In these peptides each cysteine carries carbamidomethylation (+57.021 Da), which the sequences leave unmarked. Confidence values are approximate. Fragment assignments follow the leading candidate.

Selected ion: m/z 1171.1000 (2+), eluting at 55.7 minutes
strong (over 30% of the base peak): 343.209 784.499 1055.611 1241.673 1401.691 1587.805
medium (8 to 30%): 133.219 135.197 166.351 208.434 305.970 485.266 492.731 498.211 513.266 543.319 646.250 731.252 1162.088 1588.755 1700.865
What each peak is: 343.21 (y3 +PAR), 543.32 (y5 +SL), 784.50 (y7 +KL), 1055.61 (y10 +GVD), 1241.67 (y12 +GE), 1401.69 (y13 +C), 1587.81 (y14 +W), 1700.87 (y15 +I), 513.27 (b6), 485.27 (a6), 1162.09 (precursor-H2O++)
Sequence: ALAEGAQIWCGEGVDKLSLPAR 0.90
PTMs: only the fixed ones | Molecular formula: C102H165N29O32S | Monoisotopic mass: 2340.1896 Da | Bonds covered: 9 of 21 | Precursor neutral mass: 2340.185 Da | Stretches of unproven order: A1-A6, G11-E12, G13-D15, K16-L17, S18-L19, P20-R22

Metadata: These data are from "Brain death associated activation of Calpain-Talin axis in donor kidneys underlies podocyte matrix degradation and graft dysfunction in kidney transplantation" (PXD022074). In terms of species, the sample is from Homo sapiens. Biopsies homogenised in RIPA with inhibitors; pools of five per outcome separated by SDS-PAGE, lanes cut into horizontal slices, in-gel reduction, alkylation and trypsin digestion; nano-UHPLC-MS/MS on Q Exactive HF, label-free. Sample conditions: run type: fraction series; material: kidney cortex biopsy, pooled; fraction: gel slice 13. Protease for the digest: trypsin. The instrument in this experiment was Q Exactive HF.